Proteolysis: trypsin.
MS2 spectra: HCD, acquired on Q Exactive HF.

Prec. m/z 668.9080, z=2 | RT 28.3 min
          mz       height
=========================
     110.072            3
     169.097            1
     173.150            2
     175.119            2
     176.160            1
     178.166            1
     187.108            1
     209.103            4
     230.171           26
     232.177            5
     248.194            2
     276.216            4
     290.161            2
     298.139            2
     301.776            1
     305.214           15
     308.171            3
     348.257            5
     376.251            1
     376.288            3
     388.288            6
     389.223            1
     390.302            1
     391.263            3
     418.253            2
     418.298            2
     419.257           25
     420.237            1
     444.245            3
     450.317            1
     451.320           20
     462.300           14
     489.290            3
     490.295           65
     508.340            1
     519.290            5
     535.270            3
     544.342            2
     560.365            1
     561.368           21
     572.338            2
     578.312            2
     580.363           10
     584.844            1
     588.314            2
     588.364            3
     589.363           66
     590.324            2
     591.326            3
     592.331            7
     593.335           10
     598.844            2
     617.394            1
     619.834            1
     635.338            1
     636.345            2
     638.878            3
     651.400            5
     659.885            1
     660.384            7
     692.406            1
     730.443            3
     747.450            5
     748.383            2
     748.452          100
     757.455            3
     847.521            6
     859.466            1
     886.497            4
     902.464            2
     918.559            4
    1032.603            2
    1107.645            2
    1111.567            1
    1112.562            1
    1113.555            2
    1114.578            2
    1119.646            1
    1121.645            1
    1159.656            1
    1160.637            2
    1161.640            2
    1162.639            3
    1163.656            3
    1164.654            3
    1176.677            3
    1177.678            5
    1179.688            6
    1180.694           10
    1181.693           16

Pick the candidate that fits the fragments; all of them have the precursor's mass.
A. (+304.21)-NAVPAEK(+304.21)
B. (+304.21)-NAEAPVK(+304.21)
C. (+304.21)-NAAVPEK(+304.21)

Chosen: A ((+304.21)-NAVPAEK(+304.21)).

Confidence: secure
Explained peaks: 748.452 y4, 589.363 b3, 490.295 b2, 419.257 b1, 561.368 a3, 451.320 y1, 305.214 intact tag, 462.300 a2, 580.363 y2, 847.521 y5, 651.400 y3, 886.497 b6, 918.559 y6, 757.455 b5, 391.263 a1, 730.443 y4-H2O, 572.338 b3-NH3, 298.139 int PAE, 169.097 int PA